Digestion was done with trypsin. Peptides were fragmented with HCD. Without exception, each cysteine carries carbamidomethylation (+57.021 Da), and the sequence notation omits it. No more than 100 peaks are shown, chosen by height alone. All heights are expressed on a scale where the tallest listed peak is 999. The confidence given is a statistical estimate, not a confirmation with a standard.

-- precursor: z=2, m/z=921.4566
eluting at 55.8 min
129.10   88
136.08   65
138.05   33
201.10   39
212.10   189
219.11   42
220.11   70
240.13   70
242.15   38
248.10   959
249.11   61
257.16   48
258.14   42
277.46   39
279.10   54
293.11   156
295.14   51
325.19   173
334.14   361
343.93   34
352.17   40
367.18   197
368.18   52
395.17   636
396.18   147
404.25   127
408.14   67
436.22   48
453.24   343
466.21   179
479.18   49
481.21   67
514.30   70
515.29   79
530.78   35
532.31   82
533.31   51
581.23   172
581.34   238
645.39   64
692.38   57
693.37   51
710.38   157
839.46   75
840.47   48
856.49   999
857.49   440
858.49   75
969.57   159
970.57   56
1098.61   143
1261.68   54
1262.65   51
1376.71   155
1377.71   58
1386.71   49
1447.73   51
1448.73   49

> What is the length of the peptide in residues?
Its length is 15 residues.

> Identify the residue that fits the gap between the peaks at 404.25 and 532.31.
The distance between the peaks is 128.06, which fits the residue mass of glutamine (Q), 128.06.

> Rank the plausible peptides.
(+43.01)-GFFADYEIPNLQKEK, probability 0.99

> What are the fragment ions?
404.25 y3 +KEK; 532.31 y4 +Q; 645.39 y5 +L; 856.49 y7 +PN; 969.57 y8 +I; 1098.61 y9 +E; 1261.68 y10 +Y; 1376.71 y11 +D; 1447.73 y12 +A; 248.10 b2 +(+43.01)-GF; 395.17 b3 +F; 466.21 b4 +A; 581.23 b5 +D; 129.10 y1-H2O; 258.14 y2-H2O; 514.30 y4-H2O; 515.29 y4-NH3; 839.46 y7-NH3; 220.11 a2; 367.18 a3; 212.10 PN internal; 219.11 FA internal; 242.15 LQ internal; 257.16 QK internal; 279.10 DY internal; 293.11 YE internal; 295.14 FF internal; 325.19 IPN internal; 334.14 FAD internal; 408.14 DYE internal; 453.24 PNLQ internal; 479.18 ADYE internal; 481.21 FFAD internal; 581.34 PNLQK internal; 710.38 PNLQKE internal; 136.08 imm. Y; 249.11 b2 isotope; 368.18 a3 isotope; 396.18 b3 isotope; 533.31 y4 isotope; 840.47 y7-NH3 isotope; 857.49 y7 isotope; 858.49 y7 2nd isotope; 970.57 y8 isotope; 1377.71 y11 isotope; 1448.73 y12 isotope